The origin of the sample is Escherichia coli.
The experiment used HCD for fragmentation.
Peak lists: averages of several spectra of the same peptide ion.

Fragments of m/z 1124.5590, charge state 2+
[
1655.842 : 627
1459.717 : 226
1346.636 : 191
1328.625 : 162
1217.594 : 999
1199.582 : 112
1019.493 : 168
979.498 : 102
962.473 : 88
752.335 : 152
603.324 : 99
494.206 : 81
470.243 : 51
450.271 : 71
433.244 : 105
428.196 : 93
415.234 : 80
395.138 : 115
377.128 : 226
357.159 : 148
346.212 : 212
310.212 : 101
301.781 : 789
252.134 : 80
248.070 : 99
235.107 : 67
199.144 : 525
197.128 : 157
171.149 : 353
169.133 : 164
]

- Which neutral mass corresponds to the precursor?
  2247.103 Da = 2 × (m/z − 1.00728).

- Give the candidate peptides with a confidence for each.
  VVFSC[Carbamidomethyl]PVLEPTGPLHTQFGY - near certain, 99%

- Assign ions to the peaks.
  1217.594 is y11 | 1655.842 is y15 | 199.144 is b2 | 171.149 is a2 | 377.128 is FSC[Carbamidomethyl]-H2O internal | 1459.717 is y13 | 346.212 is b3 | 1346.636 is y12 | 1019.493 is y9 | 169.133 is PV-CO internal | 1328.625 is y12-H2O | 197.128 is PV internal | 752.335 is y6 | 357.159 is C[Carbamidomethyl]PV internal | 395.138 is FSC[Carbamidomethyl] internal | 1199.582 is y11-H2O | 433.244 is b4 | 310.212 is PVL internal | 603.324 is PTGPLH internal | 248.070 is SC[Carbamidomethyl] internal | 962.473 is y8 | 494.206 is VFSC[Carbamidomethyl] internal | 415.234 is b4-H2O | 235.107 is FS internal | 470.243 is C[Carbamidomethyl]PVL internal

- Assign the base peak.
  You are looking at y11 at m/z 1217.594, which corresponds to the last 11 residues (PTGPLHTQFGY), charge 1+.

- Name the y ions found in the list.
  y6, y8, y9, y11, y12, y13 and y15.